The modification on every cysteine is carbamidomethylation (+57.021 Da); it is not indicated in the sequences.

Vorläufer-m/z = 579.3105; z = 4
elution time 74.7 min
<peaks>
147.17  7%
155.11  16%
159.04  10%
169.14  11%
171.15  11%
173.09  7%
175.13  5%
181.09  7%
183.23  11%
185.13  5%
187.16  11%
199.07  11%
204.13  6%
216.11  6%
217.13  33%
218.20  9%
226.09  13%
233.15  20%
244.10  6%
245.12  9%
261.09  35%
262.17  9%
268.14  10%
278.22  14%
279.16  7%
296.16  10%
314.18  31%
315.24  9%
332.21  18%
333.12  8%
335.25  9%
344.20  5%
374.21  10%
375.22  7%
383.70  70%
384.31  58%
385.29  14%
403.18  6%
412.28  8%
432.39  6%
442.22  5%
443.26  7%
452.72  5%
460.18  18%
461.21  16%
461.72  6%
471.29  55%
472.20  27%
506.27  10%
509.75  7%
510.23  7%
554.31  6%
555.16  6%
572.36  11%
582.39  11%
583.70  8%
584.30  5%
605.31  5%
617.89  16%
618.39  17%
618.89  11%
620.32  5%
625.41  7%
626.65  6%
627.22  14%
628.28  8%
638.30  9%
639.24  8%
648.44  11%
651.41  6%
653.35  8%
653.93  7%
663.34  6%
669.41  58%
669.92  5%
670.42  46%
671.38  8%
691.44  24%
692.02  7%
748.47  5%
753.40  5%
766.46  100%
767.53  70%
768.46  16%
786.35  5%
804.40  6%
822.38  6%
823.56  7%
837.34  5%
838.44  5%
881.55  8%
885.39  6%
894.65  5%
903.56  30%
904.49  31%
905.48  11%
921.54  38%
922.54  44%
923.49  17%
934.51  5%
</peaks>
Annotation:
y1	147.17
y2-NH3	187.16
y2	204.13
a2	233.15
y3 or b2	261.09
y7^2	335.25
y4 or b3	374.21
y8^2	383.70
y5	471.29
y6-H2O	554.31
y6	572.36
b11-H2O^2	617.89
b5	648.44
y7-H2O	651.41
y7	669.41
y8-H2O	748.47
y8	766.46
b7-H2O	804.40
b7	822.38
b16^2	823.56
b8-H2O	903.56
b8	921.54
b18^2	922.54
y10	934.51
Best hit: IFLHHSSVPFSAGPAPPTPIGGK
Probability: 99%
Lower-ranked matches: none in contention
Modifications: none
Calculated monoisotopic mass: 2313.2270 Da
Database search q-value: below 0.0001
Protein match: Uncharacterized protein (AB1Y20_018236, A0AB34JP17)
Protein positions: 432-454
Precursor neutral mass: 2313.213 Da

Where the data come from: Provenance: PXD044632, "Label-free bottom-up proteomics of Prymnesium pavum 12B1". The sample was prepared from Prymnesium parvum. Recorded for this sample: strain: 12B1; material: lyophilized cell pellet; extract: tryptic peptides (urea/SDS lysate). The proteins were cleaved with trypsin. Spectra were recorded on Orbitrap Fusion using HCD fragmentation. Low-resolution MS/MS; allow 0.5 m/z on fragment masses.